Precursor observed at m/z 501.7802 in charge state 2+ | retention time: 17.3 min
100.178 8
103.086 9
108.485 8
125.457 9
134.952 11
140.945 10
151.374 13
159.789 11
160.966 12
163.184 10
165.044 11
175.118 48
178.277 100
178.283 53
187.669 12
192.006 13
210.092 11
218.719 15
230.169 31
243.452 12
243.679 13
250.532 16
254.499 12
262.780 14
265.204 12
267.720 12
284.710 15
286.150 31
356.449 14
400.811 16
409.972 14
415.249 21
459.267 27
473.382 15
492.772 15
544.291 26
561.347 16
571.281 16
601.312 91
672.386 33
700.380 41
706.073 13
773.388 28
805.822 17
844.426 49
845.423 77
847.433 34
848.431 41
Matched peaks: 175.12: y1 +R, 459.27: y4 +GVQ, 415.25: b2 +[+229.1629]-GQ, 544.29: b3 +E, 601.31: b4 +G, 700.38: b5 +V, 286.15: y2-17, 571.28: y5-17, 672.39: a5, 492.77: parent-18^2, 230.17: cleaved tag
Leading candidate: [+229.1629]-GQEGVQR (95%)
Modifications: a TMT 6/10/11-plex tag on the N-terminus; Formula: C38[13C]4H72N13[15N]O14; Error: +0.1 ppm; Share of listed intensity explained: 34%; Bonds covered: 5 of 6; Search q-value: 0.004; Stretches of unproven order: G1-Q2

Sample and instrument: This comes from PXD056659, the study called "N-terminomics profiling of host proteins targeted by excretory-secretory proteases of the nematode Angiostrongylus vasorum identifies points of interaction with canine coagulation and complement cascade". The study's record names Canis lupus familiaris and Angiostrongylus vasorum. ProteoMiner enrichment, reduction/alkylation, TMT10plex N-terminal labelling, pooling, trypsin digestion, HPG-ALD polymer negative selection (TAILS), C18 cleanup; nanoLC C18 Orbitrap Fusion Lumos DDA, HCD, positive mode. Conditions of this sample: material: plasma (citrate); health: healthy; tmt channels: Angiostrongylus vasorum ESP-treated and PBS control, 5 dogs each; extract: post-polymer N-terminal peptides (TAILS). The protein sample was treated with trypsin for digestion. Data were collected with HCD fragmentation on Orbitrap Fusion Lumos.